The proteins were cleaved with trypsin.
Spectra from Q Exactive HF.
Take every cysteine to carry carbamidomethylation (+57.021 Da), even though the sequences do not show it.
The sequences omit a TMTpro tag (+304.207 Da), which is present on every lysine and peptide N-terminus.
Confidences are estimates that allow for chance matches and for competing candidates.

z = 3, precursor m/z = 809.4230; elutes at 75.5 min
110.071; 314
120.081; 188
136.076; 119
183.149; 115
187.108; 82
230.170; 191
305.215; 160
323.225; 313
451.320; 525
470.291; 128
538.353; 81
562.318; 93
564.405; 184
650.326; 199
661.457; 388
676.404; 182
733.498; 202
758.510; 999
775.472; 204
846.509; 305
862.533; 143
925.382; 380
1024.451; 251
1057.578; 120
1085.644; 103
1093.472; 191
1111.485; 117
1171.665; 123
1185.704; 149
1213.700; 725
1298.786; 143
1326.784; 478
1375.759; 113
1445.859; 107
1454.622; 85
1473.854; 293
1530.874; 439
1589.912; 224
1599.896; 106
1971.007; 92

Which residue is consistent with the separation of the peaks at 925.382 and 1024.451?
The difference is 99.069, which corresponds to valine (V), residue mass 99.068.

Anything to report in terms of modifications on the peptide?
None.

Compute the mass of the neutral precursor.
The neutral mass is 2425.247 Da, from (m/z − 1.00728) × 3.

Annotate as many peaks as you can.
intact tag 305.22, y1 451.32, y2 564.41, b3 650.33, y3 661.46, y4 758.51, b5 925.38, b6 1024.45, b7-18 1093.47, b7 1111.49, b10 1454.62

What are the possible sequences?
GCQCDVSVEDLTPPLK
Confidence in the match: 99%
Alternative assignments: nothing close

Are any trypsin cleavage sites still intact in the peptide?
None were missed.

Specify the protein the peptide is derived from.
Potassium voltage-gated channel subfamily Q member 5 (Kcnq5, F1LY25), residues 522 to 537.

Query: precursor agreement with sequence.
Calculation gives m/z 809.4232, hence an error of -0.3 ppm.